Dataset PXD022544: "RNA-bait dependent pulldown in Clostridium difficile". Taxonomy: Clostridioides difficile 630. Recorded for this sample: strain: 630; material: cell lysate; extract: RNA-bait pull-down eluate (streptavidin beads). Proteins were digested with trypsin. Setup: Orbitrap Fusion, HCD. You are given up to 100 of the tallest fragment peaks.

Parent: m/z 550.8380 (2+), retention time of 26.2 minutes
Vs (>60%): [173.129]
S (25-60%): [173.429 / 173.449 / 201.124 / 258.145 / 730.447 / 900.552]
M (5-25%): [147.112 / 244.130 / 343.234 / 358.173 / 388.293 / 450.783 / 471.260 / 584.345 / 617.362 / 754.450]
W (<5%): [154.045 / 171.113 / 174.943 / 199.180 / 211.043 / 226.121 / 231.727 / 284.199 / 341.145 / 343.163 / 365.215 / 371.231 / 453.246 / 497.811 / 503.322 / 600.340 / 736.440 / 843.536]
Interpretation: SLGLLNDKIK
Certainty: secure
Molecular formula: C49H89N13O15; Calculated mass: 1099.6601 Da; Error: +1.2 ppm; Explained intensity: 73%; Backbone bonds with an ion: 7 of 9; From protein: 4-hydroxy-3-methylbut-2-en-1-yl diphosphate synthase (flavodoxin) (ispG, Q185R7); Residues: 253-262; Taxon: Clostridioides difficile; Measured neutral mass: 1099.661 Da
Identified fragments:
a2: 173.129
y8: 900.552
y6: 730.447
b3: 258.145
b2: 201.124
y5: 617.362
y1: 147.112
y8++: 450.783
y3: 388.293
internal LNDK: 471.260
internal NDK: 358.173
internal DK: 244.130
a4: 343.234
internal LG: 171.113
internal LGL: 284.199
b4: 371.231
y7: 843.536
y4: 503.322
y5-NH3: 600.340
internal LND: 343.163